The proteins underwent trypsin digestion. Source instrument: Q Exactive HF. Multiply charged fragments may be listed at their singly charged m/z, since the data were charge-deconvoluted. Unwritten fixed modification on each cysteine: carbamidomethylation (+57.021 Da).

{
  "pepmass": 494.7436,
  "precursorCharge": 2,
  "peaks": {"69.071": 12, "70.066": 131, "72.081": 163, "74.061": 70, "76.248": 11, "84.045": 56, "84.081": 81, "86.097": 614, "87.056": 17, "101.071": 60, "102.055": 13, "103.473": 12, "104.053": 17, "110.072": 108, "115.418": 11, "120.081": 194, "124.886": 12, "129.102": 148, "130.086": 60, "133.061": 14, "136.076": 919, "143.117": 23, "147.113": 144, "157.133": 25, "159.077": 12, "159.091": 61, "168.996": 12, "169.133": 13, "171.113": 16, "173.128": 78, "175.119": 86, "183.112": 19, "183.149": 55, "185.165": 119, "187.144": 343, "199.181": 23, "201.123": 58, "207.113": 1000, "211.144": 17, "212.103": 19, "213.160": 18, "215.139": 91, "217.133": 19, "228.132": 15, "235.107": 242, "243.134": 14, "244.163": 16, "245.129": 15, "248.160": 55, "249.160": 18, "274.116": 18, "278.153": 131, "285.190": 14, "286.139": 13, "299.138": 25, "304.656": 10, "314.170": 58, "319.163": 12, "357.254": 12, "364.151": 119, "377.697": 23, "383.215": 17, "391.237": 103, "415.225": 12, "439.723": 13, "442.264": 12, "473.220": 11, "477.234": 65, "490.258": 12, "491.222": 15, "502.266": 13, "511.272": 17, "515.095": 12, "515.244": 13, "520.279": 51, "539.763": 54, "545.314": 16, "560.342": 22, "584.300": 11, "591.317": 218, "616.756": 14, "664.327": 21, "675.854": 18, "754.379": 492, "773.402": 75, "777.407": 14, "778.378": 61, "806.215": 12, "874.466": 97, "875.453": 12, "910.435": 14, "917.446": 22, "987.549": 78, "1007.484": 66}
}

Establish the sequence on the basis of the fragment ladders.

The neutral mass is 987.473 Da for the 2+ precursor at m/z 494.7436.

y ions, from the C-terminus, starting at water plus a proton (19.018):
y1 147.113: +128.095 = K
y2 278.153: +131.040 = M
y3 391.237: +113.084 = L/I
y4 520.279: +129.042 = E
y5 591.317: +71.038 = A
y6 754.379: +163.062 = Y
y7 917.446: +163.067 = Y
From the last y ion to the intact peptide (MH+): 71.03 = A

The matching peptide is AYYAELMK; 987.474 Da is its calculated mass. Telling L from I takes more than these masses.

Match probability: 0.99
Peaks accounted for:
a2 207.113
imm. Y 136.076
imm. L/I 86.097
y6 754.379
b2 235.107
y5 591.317
y1-18 129.102
y1 147.113
y2 278.153
int. YAE 364.151
y3 391.237
int. EL-28 215.139
imm. K-17 84.081
int. YAEL 477.234
y1-17 130.086
int. AEL 314.170
imm. E-18 84.045
y4 520.279
y6(2+) 377.697
y7 917.446
imm. M 104.053
int. LM 245.129
int. EL 243.134
y4-18 502.266
imm. E 102.055